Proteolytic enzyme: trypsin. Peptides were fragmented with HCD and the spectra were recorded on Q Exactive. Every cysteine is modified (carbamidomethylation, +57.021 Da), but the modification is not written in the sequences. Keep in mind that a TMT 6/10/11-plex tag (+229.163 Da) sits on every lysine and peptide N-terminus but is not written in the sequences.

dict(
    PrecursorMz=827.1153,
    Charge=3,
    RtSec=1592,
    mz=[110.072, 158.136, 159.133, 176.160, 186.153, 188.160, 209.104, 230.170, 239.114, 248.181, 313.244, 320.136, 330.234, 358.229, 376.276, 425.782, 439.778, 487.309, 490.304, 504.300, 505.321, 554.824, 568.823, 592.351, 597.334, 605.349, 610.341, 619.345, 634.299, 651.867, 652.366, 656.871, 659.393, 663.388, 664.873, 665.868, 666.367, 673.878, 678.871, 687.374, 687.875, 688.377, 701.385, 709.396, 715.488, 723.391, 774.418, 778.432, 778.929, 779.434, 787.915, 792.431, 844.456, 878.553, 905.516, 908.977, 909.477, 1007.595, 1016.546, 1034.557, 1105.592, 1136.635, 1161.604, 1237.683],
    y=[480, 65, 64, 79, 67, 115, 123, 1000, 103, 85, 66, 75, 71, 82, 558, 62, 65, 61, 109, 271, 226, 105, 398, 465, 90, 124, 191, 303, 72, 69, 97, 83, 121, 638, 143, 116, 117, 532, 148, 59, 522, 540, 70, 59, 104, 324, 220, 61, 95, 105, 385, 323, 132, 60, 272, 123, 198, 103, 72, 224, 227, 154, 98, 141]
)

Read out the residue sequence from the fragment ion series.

Precursor (3+) at m/z 827.1153: neutral mass 2478.324 Da.

y series, C-terminal residue first, counted from water plus a proton (19.018):
y1 376.276: +357.258 = K(+229.16)
y2 505.321: +129.045 = maybe E
y3 592.351: +87.030 = S
y4 663.388: +71.037 = A
y5 792.431: +129.043 = E
y6 905.516: +113.085 = L/I
y7 1034.557: +129.041 = E
y8 1105.592: +71.035 = A
End of the y ladder to MH+: 1373.74 = a gap (residues unknown)

Reading the b ions from the N-terminus, with a proton (1.007) as the start:
b1 358.229: +357.222 = Q with the terminal +229.16
b2 715.488: +357.259 = K(+229.16)
b3 878.553: +163.065 = Y
b4 1007.595: +129.042 = E
b5 1136.635: +129.040 = E
b6 1237.683: +101.048 = T

Between the cleavages of b 1237.683 and y 1105.592, by the precursor mass: 137.06 = H

Combined: QKYEETHAELEAS[129.045 Da]K. These steps give only the mass of each gap. L stands for leucine or isoleucine, which have the same mass.

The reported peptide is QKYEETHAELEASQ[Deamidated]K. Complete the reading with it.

Q[Deamidated] accounts for the 129.045 gap (calc. 129.043).
Peptide mass: 2478.321 Da (calculated).

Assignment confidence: confident, 99%
Peak labels: y1 376.276, y2 505.321, y3 592.351, y4 663.388, y5 792.431, y6 905.516, y7 1034.557, y8 1105.592, b1 358.229, b2 715.488, b3 878.553, b3 2+ 439.778, b4 1007.595, b4 2+ 504.300, b5 1136.635, b5 2+ 568.823, b6 1237.683, b6 2+ 619.345, b7 2+ 687.875, b8 2+ 723.391, b9 2+ 787.915, b10 2+ 844.456, b11 2+ 908.977, y2-H2O 487.309, y5-H2O 774.418, y7-H2O 1016.546, b6-H2O 2+ 610.341, b7-H2O 2+ 678.871, a1 330.234, int(HA) 209.104, int(TH) 239.114, immonium H 110.072, cleaved tag 230.170, b7 2+ isotope 688.377, b11 2+ isotope 909.477